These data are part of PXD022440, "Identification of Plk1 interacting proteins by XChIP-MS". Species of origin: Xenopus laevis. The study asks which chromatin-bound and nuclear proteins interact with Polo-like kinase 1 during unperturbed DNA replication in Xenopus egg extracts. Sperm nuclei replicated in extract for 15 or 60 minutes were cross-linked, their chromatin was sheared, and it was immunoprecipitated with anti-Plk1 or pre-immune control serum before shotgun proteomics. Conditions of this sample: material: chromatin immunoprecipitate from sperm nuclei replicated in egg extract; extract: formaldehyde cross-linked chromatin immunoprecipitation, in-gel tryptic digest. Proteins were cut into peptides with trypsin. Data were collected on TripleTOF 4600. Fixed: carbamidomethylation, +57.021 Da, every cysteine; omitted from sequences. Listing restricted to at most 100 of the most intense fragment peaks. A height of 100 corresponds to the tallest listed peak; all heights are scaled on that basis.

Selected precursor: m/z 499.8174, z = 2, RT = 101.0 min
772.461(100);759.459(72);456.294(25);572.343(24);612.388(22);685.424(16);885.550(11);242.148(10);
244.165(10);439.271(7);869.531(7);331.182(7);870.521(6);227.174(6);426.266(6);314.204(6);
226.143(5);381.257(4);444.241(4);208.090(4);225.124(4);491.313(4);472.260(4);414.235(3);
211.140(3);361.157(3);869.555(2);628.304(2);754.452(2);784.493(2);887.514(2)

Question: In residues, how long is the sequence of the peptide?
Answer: Length: 10 residues.

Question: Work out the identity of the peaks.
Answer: [(244.165, "y2 +PK"), (572.343, "y6"), (685.424, "y7 +L"), (772.461, "y8 +S"), (885.550, "y9 +L"), (227.174, "b2 +IL"), (314.204, "b3 +S"), (426.266, "y4-H2O"), (242.148, "y5-H2O++"), (754.452, "y8-H2O")]

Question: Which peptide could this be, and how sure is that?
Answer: ILSLAGLSPK, 99%

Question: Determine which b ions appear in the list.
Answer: b2 and b3.

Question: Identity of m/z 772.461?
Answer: The ion observed at m/z 772.461 is y8. It represents the last 8 residues (SLAGLSPK), charge 1+.

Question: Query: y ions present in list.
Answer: y2, y6, y7, y8 and y9.

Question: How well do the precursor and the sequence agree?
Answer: Since the calculated m/z is 499.8159, the error works out to +3.1 ppm.